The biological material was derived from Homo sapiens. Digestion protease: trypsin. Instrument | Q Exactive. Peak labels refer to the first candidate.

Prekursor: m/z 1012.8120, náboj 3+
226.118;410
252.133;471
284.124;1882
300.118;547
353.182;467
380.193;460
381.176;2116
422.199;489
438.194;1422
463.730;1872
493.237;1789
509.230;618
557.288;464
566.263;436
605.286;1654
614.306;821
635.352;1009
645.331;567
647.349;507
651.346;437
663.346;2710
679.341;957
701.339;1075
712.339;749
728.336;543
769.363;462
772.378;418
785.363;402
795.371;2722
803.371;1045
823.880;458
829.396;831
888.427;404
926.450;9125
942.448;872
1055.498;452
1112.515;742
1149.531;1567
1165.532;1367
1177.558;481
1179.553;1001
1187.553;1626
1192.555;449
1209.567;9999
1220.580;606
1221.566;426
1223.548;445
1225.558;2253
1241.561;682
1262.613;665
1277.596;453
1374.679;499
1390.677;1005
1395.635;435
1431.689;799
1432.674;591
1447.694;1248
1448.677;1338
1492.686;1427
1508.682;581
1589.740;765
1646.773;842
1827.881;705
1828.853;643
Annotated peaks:
226.118: PQ internal
252.133: GPP internal
284.124: PGE internal
380.193: QGPP internal
381.176: PPGE internal
463.730: y10(2+)
493.237: P(ox)GPPGA internal
557.288: y5
605.286: y13(2+)
614.306: y6
635.352: a8
645.331: b8-18
663.346: b8
701.339: y7
772.378: y8
795.371: y17(2+)
823.880: y18(2+)
829.396: y9
926.450: y10
1055.498: y11
1112.515: y12
1187.553: y25(2+)
1209.567: y13
1262.613: b14
1390.677: b15
1395.635: y15
1447.694: b16
1492.686: y16
1589.740: y17
1646.773: y18
1827.881: b20
ID: GLP(ox)GPPGAP(ox)GPQGFQGPPGEPGEPGASGPMGPR
How sure: outside chance
Other possibilities: GLPGPP(ox)GAP(ox)GPQGFQGPPGEPGEPGASGPMGPR (outside chance)
Measured neutral mass: 3035.414 Da